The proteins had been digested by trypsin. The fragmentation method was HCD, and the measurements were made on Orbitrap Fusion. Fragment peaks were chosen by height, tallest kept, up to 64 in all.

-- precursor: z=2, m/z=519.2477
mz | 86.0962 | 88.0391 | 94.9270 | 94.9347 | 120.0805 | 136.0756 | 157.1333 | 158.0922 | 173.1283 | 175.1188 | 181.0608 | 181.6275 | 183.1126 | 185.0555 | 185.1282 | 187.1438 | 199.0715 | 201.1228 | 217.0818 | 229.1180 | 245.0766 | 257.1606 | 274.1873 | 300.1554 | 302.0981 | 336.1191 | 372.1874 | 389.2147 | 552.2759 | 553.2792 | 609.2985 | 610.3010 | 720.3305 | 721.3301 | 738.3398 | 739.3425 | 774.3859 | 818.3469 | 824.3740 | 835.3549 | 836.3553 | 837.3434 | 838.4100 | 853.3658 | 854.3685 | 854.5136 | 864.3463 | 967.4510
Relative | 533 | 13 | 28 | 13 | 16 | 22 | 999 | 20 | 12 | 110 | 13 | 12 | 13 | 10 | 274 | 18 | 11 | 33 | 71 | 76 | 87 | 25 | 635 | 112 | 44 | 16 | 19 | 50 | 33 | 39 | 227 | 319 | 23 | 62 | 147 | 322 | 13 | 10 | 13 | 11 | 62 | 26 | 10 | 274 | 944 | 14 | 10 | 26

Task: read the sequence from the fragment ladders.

Precursor m/z 519.2477 at 2+ works out to 1036.481 Da neutral mass.

Reading from the C-terminal end, the y series starts at water plus a proton (19.018):
y1 175.1188: +156.1010 = R
y2 274.1873: +99.0685 = V
y3 389.2147: +115.0274 = D
y4 552.2759: +163.0612 = Y
y5 609.2985: +57.0226 = G
y6 738.3398: +129.0413 = E
y7 853.3658: +115.0260 = D
MH+ minus the last y ion: 184.12 = maybe A + L/I; order not shown

Reading the b ions from the N-terminus, with a proton (1.007) as the start:
b2 185.1282: +184.1209 = maybe A + L/I; order not shown
b3 300.1554: +115.0272 = D

From these steps alone: [gap 184.1209]DEGYDVR.

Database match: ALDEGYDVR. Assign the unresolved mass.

- AL: calculated 184.121, observed 184.1209
Its calculated mass is 1036.483 Da, and the precursor gives 1036.481.

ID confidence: confident
Fragment assignments: 157.13 = a2; 274.19 = y2; 86.10 = immonium L/I; 853.37 = y7; 185.13 = b2; 609.30 = y5; 738.34 = y6; 300.16 = b3; 175.12 = y1; 245.08 = DE internal; 229.12 = LD internal; 217.08 = DE-CO internal; 389.21 = y3; 302.10 = DEG internal; 552.28 = y4; 201.12 = LD-CO internal; 257.16 = y2-NH3; 720.33 = y6-H2O; 136.08 = immonium Y; 158.09 = y1-NH3; 372.19 = y3-NH3; 336.12 = GYD internal; 88.04 = immonium D; 835.35 = y7-H2O